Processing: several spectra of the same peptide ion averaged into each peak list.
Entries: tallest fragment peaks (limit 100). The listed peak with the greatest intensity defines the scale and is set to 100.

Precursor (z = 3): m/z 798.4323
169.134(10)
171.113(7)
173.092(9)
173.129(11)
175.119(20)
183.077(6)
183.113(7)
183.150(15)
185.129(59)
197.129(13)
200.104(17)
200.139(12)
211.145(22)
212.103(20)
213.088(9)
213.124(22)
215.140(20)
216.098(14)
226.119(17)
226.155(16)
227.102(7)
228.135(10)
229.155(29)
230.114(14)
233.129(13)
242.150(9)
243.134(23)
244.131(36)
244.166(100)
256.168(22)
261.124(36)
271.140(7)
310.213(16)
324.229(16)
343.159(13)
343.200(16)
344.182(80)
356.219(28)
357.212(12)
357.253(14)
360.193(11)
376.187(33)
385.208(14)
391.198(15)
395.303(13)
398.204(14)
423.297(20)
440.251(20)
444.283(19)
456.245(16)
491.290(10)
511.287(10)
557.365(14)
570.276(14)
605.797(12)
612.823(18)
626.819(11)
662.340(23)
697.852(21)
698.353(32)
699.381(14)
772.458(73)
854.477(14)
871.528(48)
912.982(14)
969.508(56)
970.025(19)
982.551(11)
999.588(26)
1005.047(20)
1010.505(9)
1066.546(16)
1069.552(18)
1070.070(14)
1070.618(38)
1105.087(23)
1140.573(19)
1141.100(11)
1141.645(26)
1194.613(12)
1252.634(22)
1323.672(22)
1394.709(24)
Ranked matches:
1. LAAEAIERDPWAAQVSQLSLPK | very high, 99%
PTMs: none; Formula: C107H173N29O33; Share of listed intensity explained: 60%; Backbone bonds with an ion: 17 of 21; From protein: DNA polymerase III subunit tau (dnaX, P06710); Position in protein: 513-534; Species: Escherichia coli; Order not shown by the fragments: L1-A2, E7-R8, S16-Q17, P21-K22
Peak annotations: 183.150 LP-CO internal, 185.129 b(2), 200.104 AQ internal, 200.139 QV-CO internal, 211.145 LP internal, 213.088 DP internal, 215.140 IE-CO internal, 216.098 SQ internal, 226.155 y(2)-H2O, 228.135 QV internal, 242.150 QL internal, 243.134 IE internal, 244.166 y(2), 256.168 b(3), 271.140 AAQ internal, 343.159 AAEA internal, 357.212 a(4), 357.253 y(3), 385.208 b(4), 444.283 y(4), 456.245 b(5), 491.290 y(9)-H2O++, 557.365 y(5), 626.819 b(11)++, 662.340 b(12)++, 697.852 b(13)++, 698.353 b(13)++ M+1, 772.458 y(7), 854.477 b(8), 871.528 y(8), 912.982 y(16)++, 969.508 b(9), 982.551 y(9)-NH3, 999.588 y(9), 1005.047 y(18)++, 1010.505 b(19)-NH3++, 1066.546 b(10), 1069.552 y(19)++, 1070.070 y(19)++ M+1, 1070.618 y(10), 1105.087 y(20)++, 1141.645 y(11), 1252.634 b(11), 1323.672 b(12), 1394.709 b(13)

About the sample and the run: The sample under study is from Escherichia coli. For these spectra the fragmentation method was HCD.